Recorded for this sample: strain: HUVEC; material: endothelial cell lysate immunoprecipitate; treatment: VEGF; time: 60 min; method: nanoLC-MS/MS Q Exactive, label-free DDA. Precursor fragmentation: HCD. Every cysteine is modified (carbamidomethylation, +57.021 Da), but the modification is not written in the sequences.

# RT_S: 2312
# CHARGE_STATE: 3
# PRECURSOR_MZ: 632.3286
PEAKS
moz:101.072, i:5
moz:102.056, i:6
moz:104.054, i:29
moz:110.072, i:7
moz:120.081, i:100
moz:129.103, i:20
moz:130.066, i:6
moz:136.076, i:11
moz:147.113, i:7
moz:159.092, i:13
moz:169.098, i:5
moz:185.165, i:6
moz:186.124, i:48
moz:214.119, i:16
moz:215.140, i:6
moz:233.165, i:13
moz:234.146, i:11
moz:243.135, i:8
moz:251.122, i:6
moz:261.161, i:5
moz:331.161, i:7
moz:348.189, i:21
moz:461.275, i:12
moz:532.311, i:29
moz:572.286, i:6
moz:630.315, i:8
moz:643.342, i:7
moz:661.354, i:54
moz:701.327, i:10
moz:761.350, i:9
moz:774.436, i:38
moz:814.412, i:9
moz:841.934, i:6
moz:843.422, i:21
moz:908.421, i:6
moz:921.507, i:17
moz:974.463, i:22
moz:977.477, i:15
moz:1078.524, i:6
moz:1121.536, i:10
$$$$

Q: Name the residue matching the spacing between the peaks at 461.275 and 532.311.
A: Gap: 71.036 | Match: alanine (A) | Residue mass: 71.037

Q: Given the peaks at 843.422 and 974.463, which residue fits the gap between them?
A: The separation is 131.041, consistent with methionine (M) at residue mass 131.040.

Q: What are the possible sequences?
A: NVGKVTDEMFLEALNSK [near certain, 99%]

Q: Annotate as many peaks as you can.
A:
- 102.056: imm. E
- 104.054: imm. M
- 120.081: imm. F
- 129.103: y1-18
- 147.113: y1
- 186.124: a2
- 214.119: b2
- 215.140: int. LE-28
- 233.165: int. FL-28
- 234.146: y2
- 243.135: int. LE
- 261.161: int. FL
- 331.161: y3-17
- 348.189: y3
- 461.275: y4
- 532.311: y5
- 643.342: y6-18
- 661.354: y6
- 774.436: y7
- 843.422: b8
- 921.507: y8
- 974.463: b9
- 1121.536: b10